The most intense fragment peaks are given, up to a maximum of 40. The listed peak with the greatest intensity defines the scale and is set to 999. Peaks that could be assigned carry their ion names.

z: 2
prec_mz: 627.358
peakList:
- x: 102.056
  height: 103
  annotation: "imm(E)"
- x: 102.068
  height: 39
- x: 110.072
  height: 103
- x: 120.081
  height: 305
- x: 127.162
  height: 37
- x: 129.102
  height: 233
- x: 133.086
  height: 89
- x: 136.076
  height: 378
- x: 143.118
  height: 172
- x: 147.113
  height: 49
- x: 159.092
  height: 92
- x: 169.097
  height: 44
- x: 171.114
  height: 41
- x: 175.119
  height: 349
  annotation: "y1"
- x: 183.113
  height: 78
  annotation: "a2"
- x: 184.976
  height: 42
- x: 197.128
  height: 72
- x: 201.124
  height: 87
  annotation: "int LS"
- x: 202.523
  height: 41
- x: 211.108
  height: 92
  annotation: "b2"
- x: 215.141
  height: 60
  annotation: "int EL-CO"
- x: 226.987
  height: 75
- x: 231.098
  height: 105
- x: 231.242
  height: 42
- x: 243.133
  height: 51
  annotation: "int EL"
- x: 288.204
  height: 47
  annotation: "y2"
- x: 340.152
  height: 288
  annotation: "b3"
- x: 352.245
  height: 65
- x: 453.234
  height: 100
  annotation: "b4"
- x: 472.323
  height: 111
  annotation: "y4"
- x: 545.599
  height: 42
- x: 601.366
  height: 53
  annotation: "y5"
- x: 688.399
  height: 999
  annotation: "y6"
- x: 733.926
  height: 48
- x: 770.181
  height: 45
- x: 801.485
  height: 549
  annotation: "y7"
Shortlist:
1. (pyro)-QVELLSEALLR (high, 99%)
Molecular formula: C56H96N14O18; Theoretical neutral mass: 1252.7027 Da; Matched intensity: 58%; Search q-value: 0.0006; Species: Trypanosoma brucei; Precursor neutral mass: 1252.701 Da

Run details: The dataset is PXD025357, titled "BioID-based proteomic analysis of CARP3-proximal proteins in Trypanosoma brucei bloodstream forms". The sample comes from Trypanosoma brucei. Conditions of this sample: material: cells; time: bloodstream form. Proteolysis was carried out with trypsin. Data were collected on Q Exactive. These are deconvoluted peaks, so an ion of higher charge, the precursor included, can appear at its 1+ m/z.